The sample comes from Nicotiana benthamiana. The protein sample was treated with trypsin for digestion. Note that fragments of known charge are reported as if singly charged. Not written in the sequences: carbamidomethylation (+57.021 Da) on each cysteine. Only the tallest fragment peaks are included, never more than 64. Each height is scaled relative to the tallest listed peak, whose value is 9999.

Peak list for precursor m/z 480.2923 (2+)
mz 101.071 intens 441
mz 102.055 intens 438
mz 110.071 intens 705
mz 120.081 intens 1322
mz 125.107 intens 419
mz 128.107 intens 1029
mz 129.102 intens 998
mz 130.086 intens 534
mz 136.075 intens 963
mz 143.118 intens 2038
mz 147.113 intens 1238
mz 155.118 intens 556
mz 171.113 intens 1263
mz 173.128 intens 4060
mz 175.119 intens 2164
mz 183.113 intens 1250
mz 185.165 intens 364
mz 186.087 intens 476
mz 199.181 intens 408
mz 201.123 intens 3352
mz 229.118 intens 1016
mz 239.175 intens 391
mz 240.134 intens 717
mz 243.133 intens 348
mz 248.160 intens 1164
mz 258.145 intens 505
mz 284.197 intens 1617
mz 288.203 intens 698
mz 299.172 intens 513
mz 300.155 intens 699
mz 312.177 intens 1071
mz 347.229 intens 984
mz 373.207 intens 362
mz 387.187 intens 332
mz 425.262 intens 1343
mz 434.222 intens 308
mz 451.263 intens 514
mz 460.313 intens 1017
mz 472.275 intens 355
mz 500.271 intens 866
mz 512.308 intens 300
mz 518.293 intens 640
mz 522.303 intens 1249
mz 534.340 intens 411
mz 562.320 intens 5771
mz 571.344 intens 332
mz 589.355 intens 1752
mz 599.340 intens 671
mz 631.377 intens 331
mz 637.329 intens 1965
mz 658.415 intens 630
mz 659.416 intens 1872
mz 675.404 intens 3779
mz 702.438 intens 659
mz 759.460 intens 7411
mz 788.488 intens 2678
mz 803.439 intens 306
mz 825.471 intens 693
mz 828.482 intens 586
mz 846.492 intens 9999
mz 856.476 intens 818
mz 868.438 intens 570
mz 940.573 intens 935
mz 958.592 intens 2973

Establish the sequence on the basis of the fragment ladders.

Precursor: m/z 480.2923; charge: 2+; neutral mass: 958.570 Da.

Beginning at water plus a proton (19.018), read the y ions from the C-terminus:
y1 147.113: +128.095 = K
y2 248.160: +101.047 = T
y3 347.229: +99.069 = V
y4 460.313: +113.084 = L/I
y5 589.355: +129.042 = E
y6 702.438: +113.083 = L/I
y7 759.460: +57.022 = G
y8 846.492: +87.032 = S
Step from the last y ion to MH+: 113.09 = L/I

b series read N-terminus first; origin at a proton (1.007):
b2 201.123: +200.116 = possibly L/I + S, or T + V
b3 258.145: +57.022 = G
b5 500.271: +242.126 = possibly E + L/I, or K + N

Peptide: LSGLELVTK | calculated mass: 958.570 Da. These steps cannot tell L from I.

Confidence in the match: 99%
Matched peaks:
147.113 → y1
248.160 → y2
347.229 → y3
460.313 → y4
589.355 → y5
702.438 → y6
759.460 → y7
846.492 → y8
201.123 → b2
258.145 → b3
500.271 → b5
129.102 → y1-H2O
130.086 → y1-NH3
571.344 → y5-H2O
828.482 → y8-H2O
183.113 → b2-H2O
240.134 → b3-H2O
173.128 → a2
472.275 → a5
143.118 → int. GL-CO
171.113 → int. GL
243.133 → int. LE
300.155 → int. GLE
387.187 → int. SGLE
102.055 → E immonium